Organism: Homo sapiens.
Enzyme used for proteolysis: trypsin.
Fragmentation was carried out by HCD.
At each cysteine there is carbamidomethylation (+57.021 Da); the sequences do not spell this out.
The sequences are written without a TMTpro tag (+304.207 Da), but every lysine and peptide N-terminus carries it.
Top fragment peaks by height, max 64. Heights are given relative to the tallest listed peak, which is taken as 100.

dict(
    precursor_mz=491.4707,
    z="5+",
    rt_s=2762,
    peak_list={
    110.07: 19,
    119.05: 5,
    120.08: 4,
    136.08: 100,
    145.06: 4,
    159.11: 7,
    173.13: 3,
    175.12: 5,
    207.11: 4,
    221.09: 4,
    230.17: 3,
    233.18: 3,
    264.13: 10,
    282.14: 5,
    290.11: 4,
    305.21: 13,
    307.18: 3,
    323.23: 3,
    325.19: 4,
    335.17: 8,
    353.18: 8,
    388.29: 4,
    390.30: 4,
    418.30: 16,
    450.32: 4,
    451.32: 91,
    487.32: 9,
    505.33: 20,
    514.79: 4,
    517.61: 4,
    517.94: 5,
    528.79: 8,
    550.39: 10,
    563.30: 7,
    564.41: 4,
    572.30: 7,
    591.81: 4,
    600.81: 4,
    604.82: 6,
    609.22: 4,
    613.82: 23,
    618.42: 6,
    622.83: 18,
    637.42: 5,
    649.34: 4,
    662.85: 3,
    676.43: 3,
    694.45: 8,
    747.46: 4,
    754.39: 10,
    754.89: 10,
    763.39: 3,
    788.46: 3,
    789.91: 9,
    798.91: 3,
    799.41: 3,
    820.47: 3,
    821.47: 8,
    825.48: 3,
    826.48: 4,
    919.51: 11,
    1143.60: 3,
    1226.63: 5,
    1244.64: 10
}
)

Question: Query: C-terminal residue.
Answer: That is lysine (K).

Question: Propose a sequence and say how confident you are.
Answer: LSLEGDHSTPPSAYGSVK [0.99]

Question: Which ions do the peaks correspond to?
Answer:
immonium H 110.07
immonium Y 136.08
internal GS 145.06
internal YG 221.09
internal PPS-H2O 264.13
internal PPS 282.14
whole tag 305.21
internal PPSA 353.18
a1 390.30
b1 418.30
y1 451.32
b2-H2O 487.32
b2 505.33
b7^2 528.79
y2 550.39
b8-H2O^2 563.30
b8^2 572.30
b9-H2O^2 613.82
b3 618.42
b9^2 622.83
y3 637.42
y4-H2O 676.43
y4 694.45
b4 747.46
b12-H2O^2 754.39
b12-H2O^2 13C 754.89
b12^2 763.39
b13-H2O^2 789.91
b13^2 798.91
b13^2 13C 799.41
b6 919.51
b8 1143.60
b9-H2O 1226.63
b9 1244.64

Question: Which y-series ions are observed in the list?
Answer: y1, y2, y3 and y4.

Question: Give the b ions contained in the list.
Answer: b1, b2, b3, b4, b6, b7, b8, b9, b12 and b13.

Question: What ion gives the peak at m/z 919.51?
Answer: m/z 919.51 is due to b6, that is, the first 6 residues (LSLEGD), charge 1+.